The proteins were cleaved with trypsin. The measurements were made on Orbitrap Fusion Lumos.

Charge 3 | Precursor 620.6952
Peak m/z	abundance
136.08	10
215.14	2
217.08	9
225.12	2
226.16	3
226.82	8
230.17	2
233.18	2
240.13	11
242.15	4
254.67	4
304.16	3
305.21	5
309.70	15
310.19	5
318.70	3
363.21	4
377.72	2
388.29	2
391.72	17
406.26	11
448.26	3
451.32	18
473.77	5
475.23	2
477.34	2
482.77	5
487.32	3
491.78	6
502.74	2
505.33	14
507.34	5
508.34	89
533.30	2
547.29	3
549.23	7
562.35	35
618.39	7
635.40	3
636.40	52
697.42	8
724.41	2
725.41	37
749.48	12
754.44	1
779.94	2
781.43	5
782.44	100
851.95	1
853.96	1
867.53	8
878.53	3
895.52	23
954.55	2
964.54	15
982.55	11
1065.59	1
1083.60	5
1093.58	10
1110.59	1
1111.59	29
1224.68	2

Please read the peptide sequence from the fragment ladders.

The precursor has m/z 620.6952 and charge 3+, which gives a neutral mass of 1859.064 Da.

y series, read from the C-terminus, beginning at water plus a proton (19.018):
y1 451.32: +432.30 = K(+304.21)
y2 508.34: +57.02 = G
y3 636.40: +128.06 = Q
y4 749.48: +113.08 = L/I
y5 878.53: +129.05 = E
What remains between the final y ion and the whole peptide (MH+)? 981.54 = an unassigned stretch

We read the b series from the N-terminus, starting from a proton (1.007):
b1 406.26: +405.25 = T with the terminal +304.21
b2 505.33: +99.07 = V
b3 562.35: +57.02 = G
b4 725.41: +163.06 = Y
b5 782.44: +57.03 = G
b6 895.52: +113.08 = L/I
b7 982.55: +87.03 = S
b8 1111.59: +129.04 = E
b9 1224.68: +113.09 = L/I
Beyond the last b ion, up to the whole peptide (MH+, less water): 617.38 = an unassigned stretch

The match is the peptide (+304.21)-TVGYGLSEIQGK(+304.21). Its calculated mass is 1859.065 Da. The mass differences alone cannot distinguish L from I.

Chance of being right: 0.99
Fragment annotation:
- immonium Y, 136.08
- int(SE), 217.08
- y1++, 226.16
- int(IQ), 242.15
- y2++, 254.67
- intact tag, 305.21
- y3-NH3++, 310.19
- y3++, 318.70
- b1, 406.26
- y1, 451.32
- a2, 477.34
- b2-H2O, 487.32
- b2, 505.33
- y2, 508.34
- b3, 562.35
- y3-H2O, 618.39
- y3, 636.40
- a4, 697.42
- b4, 725.41
- y4, 749.48
- a5, 754.44
- b5, 782.44
- a6, 867.53
- y5, 878.53
- b6, 895.52
- a7, 954.55
- b7-H2O, 964.54
- b7, 982.55
- a8, 1083.60
- b8-H2O, 1093.58
- b8, 1111.59
- b9, 1224.68